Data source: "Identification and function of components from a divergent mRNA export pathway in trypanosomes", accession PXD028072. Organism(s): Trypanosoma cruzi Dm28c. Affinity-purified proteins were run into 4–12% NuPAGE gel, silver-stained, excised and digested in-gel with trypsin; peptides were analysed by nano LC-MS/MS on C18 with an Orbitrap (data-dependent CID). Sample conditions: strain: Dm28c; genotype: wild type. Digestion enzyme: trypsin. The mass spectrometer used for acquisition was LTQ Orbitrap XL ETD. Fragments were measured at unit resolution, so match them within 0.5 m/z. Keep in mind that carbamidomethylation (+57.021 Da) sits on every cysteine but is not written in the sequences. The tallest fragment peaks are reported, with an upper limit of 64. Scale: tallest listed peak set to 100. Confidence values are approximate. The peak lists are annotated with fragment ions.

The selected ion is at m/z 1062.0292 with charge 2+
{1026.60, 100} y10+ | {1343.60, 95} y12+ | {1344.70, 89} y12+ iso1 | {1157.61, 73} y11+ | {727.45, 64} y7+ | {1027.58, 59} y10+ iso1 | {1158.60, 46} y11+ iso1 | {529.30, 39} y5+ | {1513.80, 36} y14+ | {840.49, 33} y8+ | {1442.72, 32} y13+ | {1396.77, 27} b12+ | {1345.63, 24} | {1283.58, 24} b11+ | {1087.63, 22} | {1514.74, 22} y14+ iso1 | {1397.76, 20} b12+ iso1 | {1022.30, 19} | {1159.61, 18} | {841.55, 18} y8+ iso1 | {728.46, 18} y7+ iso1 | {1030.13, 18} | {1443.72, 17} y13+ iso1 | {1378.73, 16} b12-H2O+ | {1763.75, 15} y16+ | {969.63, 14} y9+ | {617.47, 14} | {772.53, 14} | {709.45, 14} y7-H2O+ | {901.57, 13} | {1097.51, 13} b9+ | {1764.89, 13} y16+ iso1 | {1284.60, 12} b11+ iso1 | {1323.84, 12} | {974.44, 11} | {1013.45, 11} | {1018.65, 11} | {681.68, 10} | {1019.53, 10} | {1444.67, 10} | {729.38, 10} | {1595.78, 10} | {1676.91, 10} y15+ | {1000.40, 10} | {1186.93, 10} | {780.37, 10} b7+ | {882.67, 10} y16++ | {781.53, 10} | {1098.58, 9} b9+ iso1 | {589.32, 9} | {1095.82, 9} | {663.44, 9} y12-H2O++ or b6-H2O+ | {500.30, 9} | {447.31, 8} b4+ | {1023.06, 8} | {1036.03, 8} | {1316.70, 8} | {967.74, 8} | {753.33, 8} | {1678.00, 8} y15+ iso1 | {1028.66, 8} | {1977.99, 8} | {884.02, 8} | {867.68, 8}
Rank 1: YPVSYAVWMGELPTPEGVK [98%]
Formula: C100H147N21O28S
Calculated monoisotopic mass: 2122.0445 Da
Mass error: -0.3 ppm
Explained intensity: 73%
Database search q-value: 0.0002
Protein match: Xaa-Pro dipeptidase (TCDM_03358, V5B3T7)
Measured neutral mass: 2122.044 Da
Stretches of unproven order: Y1-V3, P13-T14, P15-K19